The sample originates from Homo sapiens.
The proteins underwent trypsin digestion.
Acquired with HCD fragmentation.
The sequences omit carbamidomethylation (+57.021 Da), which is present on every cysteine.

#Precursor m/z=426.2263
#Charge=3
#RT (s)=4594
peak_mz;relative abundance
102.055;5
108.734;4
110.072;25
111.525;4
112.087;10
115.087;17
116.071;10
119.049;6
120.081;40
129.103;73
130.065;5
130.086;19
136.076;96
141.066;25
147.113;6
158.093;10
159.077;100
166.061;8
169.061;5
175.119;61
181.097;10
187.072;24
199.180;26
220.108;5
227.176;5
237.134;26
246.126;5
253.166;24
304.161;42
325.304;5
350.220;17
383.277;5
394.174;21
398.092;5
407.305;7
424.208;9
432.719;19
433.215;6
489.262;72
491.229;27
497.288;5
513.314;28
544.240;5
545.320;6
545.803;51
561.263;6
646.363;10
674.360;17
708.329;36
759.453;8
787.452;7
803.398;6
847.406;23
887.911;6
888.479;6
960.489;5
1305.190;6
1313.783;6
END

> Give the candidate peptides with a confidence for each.
1. DALIRFQEER: 0.99

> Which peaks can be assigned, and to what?
a2 159.077
y7^2+ 489.262
y1 175.119
y8^2+ 545.803
y2 304.161
Imm-F 120.081
y5 708.329
int LI-28 199.180
b2 187.072
y6-17 847.406
y6^2+ 432.719
Imm-R-17 112.087
y1-17 158.093
y6-17^2+ 424.208
int IRFQ 545.320
y4 561.263
Imm-E 102.055
int LI 227.176
y7-17 960.489
y4-17 544.240
int LIR 383.277
b2-18 169.061
Likely also present: VHLFQYPCSK [z=3] - y1 147.113, b2 237.134, b3 350.220, y3 394.174, y4 491.229, b4 497.288